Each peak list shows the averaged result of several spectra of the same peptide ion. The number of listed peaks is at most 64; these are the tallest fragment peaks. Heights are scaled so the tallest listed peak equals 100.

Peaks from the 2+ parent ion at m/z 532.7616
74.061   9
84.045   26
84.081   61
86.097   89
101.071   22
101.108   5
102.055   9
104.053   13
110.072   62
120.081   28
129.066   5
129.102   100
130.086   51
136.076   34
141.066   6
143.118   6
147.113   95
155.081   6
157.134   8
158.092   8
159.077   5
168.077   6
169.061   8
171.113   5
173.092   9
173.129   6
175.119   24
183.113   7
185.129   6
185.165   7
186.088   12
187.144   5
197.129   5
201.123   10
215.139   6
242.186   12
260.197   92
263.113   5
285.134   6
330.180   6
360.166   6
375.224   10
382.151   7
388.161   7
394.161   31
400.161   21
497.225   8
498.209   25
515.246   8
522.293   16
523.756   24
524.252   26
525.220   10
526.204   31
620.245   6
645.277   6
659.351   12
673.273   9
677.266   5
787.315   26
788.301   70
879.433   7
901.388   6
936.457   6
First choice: QGGYHFDLK (confidence 99%)
PTMs: none
Formula: C49H69N13O14
Matched intensity: 82%
Protein match: Iron-sulfur cluster assembly protein CyaY (cyaY, P27838)
Location: 66-74
Protein's organism: Escherichia coli
Stretches of unproven order: G3-Y4
Annotation: imm Q-NH3 (84.045), imm K-NH3 (84.081), imm L/I (86.097), a1 (101.071), imm K (101.108), imm H (110.072), imm F (120.081), y1-H2O (129.102), y1-NH3 (130.086), imm Y (136.076), y1 (147.113), a2 (158.092), b2-H2O (168.077), b2-NH3 (169.061), b2 (186.088), y2-H2O (242.186), y2 (260.197), b5-H2O^2 (263.113), int(HF) (285.134), y5^2 (330.180), y3 (375.224), b4-H2O (388.161), b7-H2O^2 (394.161), int(HFD) (400.161), y4 (522.293), parent-H2O^2 (523.756), parent-NH3^2 (524.252), b5-H2O (525.220), b5-NH3 (526.204), y5 (659.351), b6-NH3 (673.273), b7-H2O (787.315), b7-NH3 (788.301), y7 (879.433), b8-NH3 (901.388), y8 (936.457)

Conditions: The sample was taken from Escherichia coli. Peptides were fragmented with HCD.